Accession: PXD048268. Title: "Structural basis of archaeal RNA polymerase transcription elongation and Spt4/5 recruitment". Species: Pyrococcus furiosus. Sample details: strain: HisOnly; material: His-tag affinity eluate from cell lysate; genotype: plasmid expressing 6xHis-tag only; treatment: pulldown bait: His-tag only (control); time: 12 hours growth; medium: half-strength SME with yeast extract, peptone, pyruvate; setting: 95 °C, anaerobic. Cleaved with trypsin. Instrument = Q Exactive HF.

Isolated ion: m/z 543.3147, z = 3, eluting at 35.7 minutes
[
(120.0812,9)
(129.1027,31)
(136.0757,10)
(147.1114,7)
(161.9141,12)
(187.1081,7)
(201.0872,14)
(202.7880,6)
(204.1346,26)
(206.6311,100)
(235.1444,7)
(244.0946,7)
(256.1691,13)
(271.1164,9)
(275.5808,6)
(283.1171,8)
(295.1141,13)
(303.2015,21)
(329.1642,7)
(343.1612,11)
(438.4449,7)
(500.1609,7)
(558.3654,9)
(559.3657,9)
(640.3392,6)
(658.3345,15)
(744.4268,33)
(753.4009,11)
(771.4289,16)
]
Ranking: {"AELKDTILGEGVVVGK": 0.99}
PTMs: none
Chemical formula: C72H126N18O24
Calculated mass: 1626.9192 Da
Precursor mass error: +1.9 ppm
Share of listed intensity explained: 49%
Bonds covered: 8 of 15
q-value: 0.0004
Protein: NDP-sugar synthase (PFDSM3638_04350, A0A5C0XPC4)
Position in protein: 308-323
Peak identities:
[
(120.0812,9) (none)
(129.1027,31) (y1-H2O)
(136.0757,10) (none)
(147.1114,7) (y1)
(161.9141,12) (none)
(187.1081,7) (y2-NH3)
(201.0872,14) (b2)
(202.7880,6) (none)
(204.1346,26) (y2)
(206.6311,100) (none)
(235.1444,7) (none)
(244.0946,7) (int. GEG)
(256.1691,13) (none)
(271.1164,9) (none)
(275.5808,6) (none)
(283.1171,8) (none)
(295.1141,13) (none)
(303.2015,21) (y3)
(329.1642,7) (none)
(343.1612,11) (int. GEGV)
(438.4449,7) (none)
(500.1609,7) (none)
(558.3654,9) (y6)
(559.3657,9) (none)
(640.3392,6) (b6-H2O)
(658.3345,15) (b6)
(744.4268,33) (y8)
(753.4009,11) (b7-H2O)
(771.4289,16) (b7)
]